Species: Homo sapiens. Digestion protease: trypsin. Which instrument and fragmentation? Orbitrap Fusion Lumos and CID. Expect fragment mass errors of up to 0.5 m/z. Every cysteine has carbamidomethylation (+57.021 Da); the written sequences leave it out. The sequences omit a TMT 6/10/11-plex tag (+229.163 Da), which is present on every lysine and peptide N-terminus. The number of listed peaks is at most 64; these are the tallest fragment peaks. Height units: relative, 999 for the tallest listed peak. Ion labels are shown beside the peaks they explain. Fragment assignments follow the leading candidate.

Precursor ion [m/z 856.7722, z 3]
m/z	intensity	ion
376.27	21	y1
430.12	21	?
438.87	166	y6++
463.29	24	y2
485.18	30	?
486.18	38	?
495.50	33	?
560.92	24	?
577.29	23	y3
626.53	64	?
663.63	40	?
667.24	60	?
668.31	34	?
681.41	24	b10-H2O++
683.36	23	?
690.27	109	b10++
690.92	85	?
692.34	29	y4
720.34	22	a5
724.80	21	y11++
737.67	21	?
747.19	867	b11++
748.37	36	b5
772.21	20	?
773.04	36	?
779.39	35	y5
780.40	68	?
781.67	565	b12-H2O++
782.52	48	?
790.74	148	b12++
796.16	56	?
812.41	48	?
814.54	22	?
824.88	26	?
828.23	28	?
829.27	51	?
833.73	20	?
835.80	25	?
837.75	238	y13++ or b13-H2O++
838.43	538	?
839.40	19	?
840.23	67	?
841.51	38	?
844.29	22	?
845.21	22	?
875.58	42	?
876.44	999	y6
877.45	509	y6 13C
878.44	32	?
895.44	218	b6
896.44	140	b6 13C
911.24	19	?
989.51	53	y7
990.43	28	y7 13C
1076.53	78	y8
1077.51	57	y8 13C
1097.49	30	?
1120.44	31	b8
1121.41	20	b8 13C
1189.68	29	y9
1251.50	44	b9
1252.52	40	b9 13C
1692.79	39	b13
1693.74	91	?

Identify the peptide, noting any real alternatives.
NTSTDFPQMQLSLPSDNSK - 99%